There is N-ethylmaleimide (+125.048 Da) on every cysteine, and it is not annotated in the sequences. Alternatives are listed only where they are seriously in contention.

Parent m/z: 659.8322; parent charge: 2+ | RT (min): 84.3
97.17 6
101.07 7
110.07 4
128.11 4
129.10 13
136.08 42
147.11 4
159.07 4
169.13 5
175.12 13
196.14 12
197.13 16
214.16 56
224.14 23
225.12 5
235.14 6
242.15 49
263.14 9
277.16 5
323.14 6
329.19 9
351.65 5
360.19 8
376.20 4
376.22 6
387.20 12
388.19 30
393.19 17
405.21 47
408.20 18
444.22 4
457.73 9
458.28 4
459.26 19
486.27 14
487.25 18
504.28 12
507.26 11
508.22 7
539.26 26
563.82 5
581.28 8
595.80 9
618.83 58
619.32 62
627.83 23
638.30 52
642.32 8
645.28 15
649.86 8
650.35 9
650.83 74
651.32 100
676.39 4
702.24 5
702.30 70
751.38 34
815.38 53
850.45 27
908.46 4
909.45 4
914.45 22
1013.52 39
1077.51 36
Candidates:
1) QLYVLGHDAM(ox)R (99%)
Mods: oxidation on M10
Elemental formula: C57H91N17O17S
Monoisotopic mass: 1317.6500 Da
Share of listed intensity explained: 80%
Protein: E1 ubiquitin-activating enzyme (Uba1, Q8T0L3)
Position in protein: 203-213
Taxon: Drosophila melanogaster
Precursor neutral mass: 1317.650 Da
Peaks accounted for: 651.32 [precursor-NH3 2+]; 650.83 [precursor-H2O 2+]; 702.30 [y6]; 214.16 [a2]; 815.38 [y7]; 638.30 [y6-CH4SO]; 242.15 [b2]; 405.21 [b3]; 136.08 [Imm-Y]; 1013.52 [y9-CH4SO]; 1077.51 [y9]; 751.38 [y7-CH4SO]; 388.19 [b3-NH3]; 850.45 [y8-CH4SO]; 539.26 [y9 2+]; 224.14 [b2-H2O]; 627.83 [precursor-CH4SO 2+]; 914.45 [y8]; 487.25 [b4-NH3]; 408.20 [y7 2+]; 393.19 [y3]; 645.28 [y5]; 486.27 [b4-H2O]; 175.12 [y1]; 387.20 [b3-H2O]; 504.28 [b4]; 507.26 [y9-CH4SO 2+]; 263.14 [YV internal]; 595.80 [y10 2+]; 457.73 [y8 2+]; 329.19 [y3-CH4SO]; 581.28 [y5-CH4SO]; 508.22 [y4]; 101.07 [a1]; 235.14 [YV-CO internal]; 323.14 [y5 2+]; 376.22 [LYV internal]; 225.12 [b2-NH3]; 277.16 [LY internal]; 351.65 [y6 2+]; 908.46 [b8-H2O]; 376.20 [y7-CH4SO 2+]; 909.45 [b8-NH3]; 444.22 [y4-CH4SO]; 110.07 [Imm-H]

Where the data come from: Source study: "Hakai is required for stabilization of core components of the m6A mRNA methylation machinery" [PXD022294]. Derived from Drosophila melanogaster. Recorded for this sample: strain: S2R+; material: cells; genotype: control knockdown (lacZ dsRNA). Protease: trypsin. Peptides were fragmented with HCD and the spectra were recorded on Q Exactive Plus.